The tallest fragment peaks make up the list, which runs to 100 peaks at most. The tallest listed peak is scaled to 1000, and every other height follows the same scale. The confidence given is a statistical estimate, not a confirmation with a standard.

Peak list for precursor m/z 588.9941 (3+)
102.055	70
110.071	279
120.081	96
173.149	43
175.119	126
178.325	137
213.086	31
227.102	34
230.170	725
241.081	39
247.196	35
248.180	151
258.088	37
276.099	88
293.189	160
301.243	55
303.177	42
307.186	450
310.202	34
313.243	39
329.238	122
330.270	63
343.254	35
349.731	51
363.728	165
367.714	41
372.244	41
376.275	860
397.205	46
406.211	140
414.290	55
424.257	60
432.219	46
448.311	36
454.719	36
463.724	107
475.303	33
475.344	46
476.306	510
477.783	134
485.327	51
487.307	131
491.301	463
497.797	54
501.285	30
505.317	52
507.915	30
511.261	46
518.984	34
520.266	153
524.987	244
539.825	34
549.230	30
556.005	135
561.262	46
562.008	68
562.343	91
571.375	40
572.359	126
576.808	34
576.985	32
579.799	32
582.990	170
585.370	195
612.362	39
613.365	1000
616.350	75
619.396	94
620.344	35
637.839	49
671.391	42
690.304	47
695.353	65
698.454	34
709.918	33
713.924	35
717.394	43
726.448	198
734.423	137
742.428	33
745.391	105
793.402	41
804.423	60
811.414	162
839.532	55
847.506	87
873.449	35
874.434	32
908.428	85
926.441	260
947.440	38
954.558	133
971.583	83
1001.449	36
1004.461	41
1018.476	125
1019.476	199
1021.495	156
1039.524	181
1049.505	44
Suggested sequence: [TMT6plex]-IT[Phospho]MVGDLK[TMT6plex]HGR
Confidence: 35%
Peak assignments:
tag ion: 230.17
immonium H: 110.07
b6: 926.44
y4: 726.45
b7: 1039.52
precursor-H2O+++: 582.99
y4++: 363.73
b5: 811.41
b7-H2O: 1021.50
y6++: 477.78
y6: 954.56
y1: 175.12
b6-H2O: 908.43
y5: 839.53
b5-H2O: 793.40
b1: 343.25

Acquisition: This sample is of Mus musculus origin. Experimental condition: strain: C57BL/6J; material: quadriceps muscle; extract: TiO2 phosphopeptide enrichment (acetyl-lysine flow-through); sex: female; mixed groups: young, aged, aged + Corylin, pooled reference. enzyme=trypsin. The measurements were made on Orbitrap Fusion Lumos.